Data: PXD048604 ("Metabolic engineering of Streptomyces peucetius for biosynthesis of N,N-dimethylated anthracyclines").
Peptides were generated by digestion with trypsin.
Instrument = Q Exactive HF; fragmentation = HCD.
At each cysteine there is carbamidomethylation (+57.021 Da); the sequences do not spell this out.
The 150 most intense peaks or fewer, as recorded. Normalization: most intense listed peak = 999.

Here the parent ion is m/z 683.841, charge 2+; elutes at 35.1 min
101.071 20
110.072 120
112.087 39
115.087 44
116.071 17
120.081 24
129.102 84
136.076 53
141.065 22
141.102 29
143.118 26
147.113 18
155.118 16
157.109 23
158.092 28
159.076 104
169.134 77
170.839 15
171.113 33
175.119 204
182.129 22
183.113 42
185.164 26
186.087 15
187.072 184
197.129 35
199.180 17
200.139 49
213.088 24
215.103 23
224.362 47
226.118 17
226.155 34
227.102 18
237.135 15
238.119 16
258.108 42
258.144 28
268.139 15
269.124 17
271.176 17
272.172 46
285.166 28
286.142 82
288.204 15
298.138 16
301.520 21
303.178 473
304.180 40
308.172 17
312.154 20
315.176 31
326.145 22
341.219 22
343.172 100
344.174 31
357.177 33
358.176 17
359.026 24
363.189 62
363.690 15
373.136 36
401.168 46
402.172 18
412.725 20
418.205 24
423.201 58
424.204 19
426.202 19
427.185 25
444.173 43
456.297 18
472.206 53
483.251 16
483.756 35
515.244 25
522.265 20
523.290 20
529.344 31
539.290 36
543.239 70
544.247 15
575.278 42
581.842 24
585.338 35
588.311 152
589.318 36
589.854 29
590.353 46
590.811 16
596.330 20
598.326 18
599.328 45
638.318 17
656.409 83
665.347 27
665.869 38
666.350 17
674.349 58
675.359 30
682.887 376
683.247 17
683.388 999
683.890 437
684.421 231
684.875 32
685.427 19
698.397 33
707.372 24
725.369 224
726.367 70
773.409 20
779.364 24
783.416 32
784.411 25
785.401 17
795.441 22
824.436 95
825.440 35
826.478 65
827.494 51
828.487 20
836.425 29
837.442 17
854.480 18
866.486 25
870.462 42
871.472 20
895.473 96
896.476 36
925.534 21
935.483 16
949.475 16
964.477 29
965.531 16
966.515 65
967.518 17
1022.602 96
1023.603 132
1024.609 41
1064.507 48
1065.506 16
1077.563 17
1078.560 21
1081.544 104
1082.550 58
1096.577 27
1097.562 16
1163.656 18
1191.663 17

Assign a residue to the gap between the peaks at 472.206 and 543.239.
Delta = 71.033; match: alanine (A) (residue mass 71.037).

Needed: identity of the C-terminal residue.
R (arginine).

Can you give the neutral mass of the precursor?
Computed: 1365.667 Da. Method: (m/z − 1.00728) × 2.

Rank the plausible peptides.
{"DAVDAAVHGLDQR": "99%"}

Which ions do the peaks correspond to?
175.119 (y1); 303.178 (y2); 418.205 (y3); 588.311 (y5); 725.369 (y6); 363.189 (y6 2+); 824.436 (y7); 412.725 (y7 2+); 895.473 (y8); 966.515 (y9); 483.756 (y9 2+); 1081.544 (y10); 590.811 (y11 2+); 187.072 (b2); 286.142 (b3); 401.168 (b4); 472.206 (b5); 543.239 (b6); 779.364 (b8); 949.475 (b10); 1064.507 (b11); 157.109 (y1-H2O); 158.092 (y1-NH3); 285.166 (y2-H2O); 707.372 (y6-H2O); 159.076 (a2); 258.144 (a3); 515.244 (a6); 143.118 (int AV-CO); 171.113 (int AV); 215.103 (int VD); 237.135 (int VH); 258.108 (int DAA); 308.172 (int AVH); 357.177 (int LDQ); 423.201 (int HGLD); 101.071 (imm. Q); 110.072 (imm. H); 112.087 (imm. R-NH3); 304.180 (y2 isotope); 363.690 (y6 2+ isotope); 402.172 (b4 isotope); 424.204 (int HGLD isotope); 544.247 (b6 isotope); 589.318 (y5 isotope); 726.367 (y6 isotope); 825.440 (y7 isotope); 896.476 (y8 isotope); 967.518 (y9 isotope); 1065.506 (b11 isotope); 1082.550 (y10 isotope)
Probably co-isolated: GERPVPAEQLLR [z=2] - 288.204 (y2); 343.172 (b3); 529.344 (y4); 539.290 (b5); 826.478 (y7); 836.425 (b8); 1022.602 (y9); 1077.563 (b10)